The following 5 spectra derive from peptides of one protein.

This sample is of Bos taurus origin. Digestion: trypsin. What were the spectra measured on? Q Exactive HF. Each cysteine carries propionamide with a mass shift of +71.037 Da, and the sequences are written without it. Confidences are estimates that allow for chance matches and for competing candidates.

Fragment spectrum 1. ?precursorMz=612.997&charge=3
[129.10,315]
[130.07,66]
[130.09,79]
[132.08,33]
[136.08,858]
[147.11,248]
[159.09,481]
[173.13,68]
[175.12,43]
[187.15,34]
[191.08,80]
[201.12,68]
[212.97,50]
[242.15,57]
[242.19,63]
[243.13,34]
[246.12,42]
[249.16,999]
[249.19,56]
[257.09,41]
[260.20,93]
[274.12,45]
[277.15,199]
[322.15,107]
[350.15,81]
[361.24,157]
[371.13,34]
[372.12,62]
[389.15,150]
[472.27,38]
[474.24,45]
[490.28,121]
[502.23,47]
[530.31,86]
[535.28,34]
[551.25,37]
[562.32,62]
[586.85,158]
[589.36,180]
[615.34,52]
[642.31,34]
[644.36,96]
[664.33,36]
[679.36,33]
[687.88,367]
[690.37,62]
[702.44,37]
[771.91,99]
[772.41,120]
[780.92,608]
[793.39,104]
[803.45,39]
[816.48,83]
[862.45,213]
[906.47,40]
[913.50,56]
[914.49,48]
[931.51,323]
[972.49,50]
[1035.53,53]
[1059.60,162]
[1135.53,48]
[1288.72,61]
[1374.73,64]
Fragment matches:
mz,ion
129.10,y1-H2O
130.09,y1-NH3
136.08,imm. Y
147.11,y1
159.09,imm. W
242.19,y2-H2O
246.12,int. WS-CO
249.16,a2
260.20,y2
274.12,int. WS
277.15,b2
322.15,int. YW-CO
350.15,int. YW
361.24,y3
371.13,int. WSD-H2O
389.15,int. WSD
472.27,y4-H2O
490.28,y4
502.23,int. WSDL
530.31,y9(2+)
586.85,y10(2+)
589.36,y5
644.36,y11(2+)
679.36,y12-NH3(2+)
687.88,y12(2+)
702.44,y6
771.91,y13-H2O(2+)
772.41,y13-NH3(2+)
780.92,y13(2+)
816.48,y7
862.45,y14(2+)
906.47,b7
913.50,y8-H2O
914.49,y8-NH3
931.51,y8
1059.60,y9
1135.53,b9
Ranked matches:
  IYWSDLKDNIVETIK (0.99)

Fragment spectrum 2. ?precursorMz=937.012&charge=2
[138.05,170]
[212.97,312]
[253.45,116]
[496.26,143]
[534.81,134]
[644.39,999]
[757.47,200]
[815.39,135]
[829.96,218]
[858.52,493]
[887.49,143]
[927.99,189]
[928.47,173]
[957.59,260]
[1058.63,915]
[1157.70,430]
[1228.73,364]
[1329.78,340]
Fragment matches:
mz,ion
644.39,y5
757.47,y6
815.39,b9
829.96,y16(2+)
858.52,y7
887.49,y17(2+)
927.99,p-H2O(2+)
957.59,y8
1058.63,y9
1157.70,y10
1228.73,y11
1329.78,y12
Ranked matches:
  VDGSGQTAVTVTLPFRPK (0.99)

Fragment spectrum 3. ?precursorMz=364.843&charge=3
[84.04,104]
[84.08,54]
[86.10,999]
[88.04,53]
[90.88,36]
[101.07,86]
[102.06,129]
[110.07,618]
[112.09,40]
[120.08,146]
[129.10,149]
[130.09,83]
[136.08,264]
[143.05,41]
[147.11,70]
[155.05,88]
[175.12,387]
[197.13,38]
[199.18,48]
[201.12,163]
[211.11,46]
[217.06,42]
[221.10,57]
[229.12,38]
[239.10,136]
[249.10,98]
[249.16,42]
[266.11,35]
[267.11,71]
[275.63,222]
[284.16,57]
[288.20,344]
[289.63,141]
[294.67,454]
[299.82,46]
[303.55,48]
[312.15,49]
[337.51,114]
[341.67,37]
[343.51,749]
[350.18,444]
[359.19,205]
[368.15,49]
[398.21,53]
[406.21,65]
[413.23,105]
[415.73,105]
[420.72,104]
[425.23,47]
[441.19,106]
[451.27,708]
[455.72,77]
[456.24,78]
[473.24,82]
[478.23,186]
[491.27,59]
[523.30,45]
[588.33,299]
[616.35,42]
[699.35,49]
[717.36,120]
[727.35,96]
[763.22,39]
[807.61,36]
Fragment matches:
mz,ion
84.04,imm. E-H2O
86.10,imm. L/I
88.04,imm. D
102.06,imm. E
110.07,imm. H
112.09,imm. R-NH3
136.08,imm. Y
175.12,y1
201.12,int. DL-CO
229.12,int. DL
249.10,int. EH-H2O
267.11,int. EH
288.20,y2
294.67,y4(2+)
312.15,b3-CH4SO
343.51,p-CH4SO(3+)
350.18,y5-H2O(2+)
359.19,y5(2+)
415.73,y6(2+)
441.19,b4-CH4SO
451.27,y3
473.24,y7(2+)
588.33,y4
699.35,y5-H2O
717.36,y5
Ranked matches:
  M[Oxidation]DLEHYLR (0.99)

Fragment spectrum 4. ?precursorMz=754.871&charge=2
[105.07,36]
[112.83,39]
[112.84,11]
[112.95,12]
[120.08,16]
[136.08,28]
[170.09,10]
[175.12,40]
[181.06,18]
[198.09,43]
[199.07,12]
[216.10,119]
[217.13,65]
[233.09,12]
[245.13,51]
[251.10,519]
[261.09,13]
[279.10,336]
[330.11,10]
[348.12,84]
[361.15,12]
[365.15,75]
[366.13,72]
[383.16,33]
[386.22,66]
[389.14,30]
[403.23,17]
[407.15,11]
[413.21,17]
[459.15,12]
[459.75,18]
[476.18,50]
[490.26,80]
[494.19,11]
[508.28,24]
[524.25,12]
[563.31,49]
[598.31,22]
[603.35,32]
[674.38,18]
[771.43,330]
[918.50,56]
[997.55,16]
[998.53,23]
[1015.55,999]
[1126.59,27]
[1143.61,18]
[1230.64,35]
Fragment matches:
mz,ion
120.08,imm. F
136.08,imm. Y
175.12,y1
198.09,int. SQ-H2O
216.10,int. SQ
217.13,int. PF-CO
245.13,int. PF
251.10,a2
261.09,b2-H2O
279.10,b2
348.12,b3-H2O
366.13,b3
386.22,y7(2+)
403.23,y3
413.21,int. PFPA
459.75,y8(2+)
476.18,b4-H2O
490.26,y4
494.19,b4
508.28,y9(2+)
563.31,y10-H2O(2+)
603.35,y5
674.38,y6
771.43,y7
918.50,y8
997.55,y9-H2O
998.53,y9-NH3
1015.55,y9
1126.59,y10-NH3
1143.61,y10
1230.64,y11
Ranked matches:
  DYSQPFPAISVER (0.99)

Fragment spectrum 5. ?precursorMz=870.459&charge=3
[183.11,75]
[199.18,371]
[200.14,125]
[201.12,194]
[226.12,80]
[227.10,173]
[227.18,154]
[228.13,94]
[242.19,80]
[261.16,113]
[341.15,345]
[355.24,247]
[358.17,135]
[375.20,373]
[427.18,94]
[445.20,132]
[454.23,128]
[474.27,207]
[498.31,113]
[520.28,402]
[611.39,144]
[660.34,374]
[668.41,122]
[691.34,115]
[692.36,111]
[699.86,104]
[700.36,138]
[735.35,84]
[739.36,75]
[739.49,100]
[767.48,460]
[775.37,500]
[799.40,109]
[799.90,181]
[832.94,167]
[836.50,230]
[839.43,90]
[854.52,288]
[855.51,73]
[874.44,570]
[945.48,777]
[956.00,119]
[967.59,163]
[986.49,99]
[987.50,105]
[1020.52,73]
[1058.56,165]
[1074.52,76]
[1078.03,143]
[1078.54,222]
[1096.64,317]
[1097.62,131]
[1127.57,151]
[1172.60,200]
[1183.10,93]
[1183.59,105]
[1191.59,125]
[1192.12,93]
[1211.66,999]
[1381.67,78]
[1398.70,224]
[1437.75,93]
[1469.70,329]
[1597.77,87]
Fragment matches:
mz,ion
183.11,int. SI-H2O
200.14,int. NL-CO
201.12,int. SI
227.10,int. PE
228.13,int. NL
261.16,y2
341.15,int. PEN
358.17,y3-NH3
375.20,y3
445.20,int. SIED
454.23,int. PENL
474.27,y4
498.31,b4
611.39,b5
660.34,y5
668.41,b6
691.34,y12-NH3(2+)
699.86,y12(2+)
700.36,y12(2+)+i
767.48,b7
775.37,y6
832.94,b15(2+)
836.50,b8-H2O
854.52,b8
874.44,y7
945.48,y8
967.59,b9
1058.56,y9
1096.64,b10
1172.60,y10
1211.66,b11
1381.67,y12-NH3
1398.70,y12
1437.75,b13
Ranked matches:
  IREVLGVSIEDPENLAVDWVNNK (0.99)

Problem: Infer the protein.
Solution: Low-density lipoprotein receptor-related protein 2 (LRP2, F1N6H1).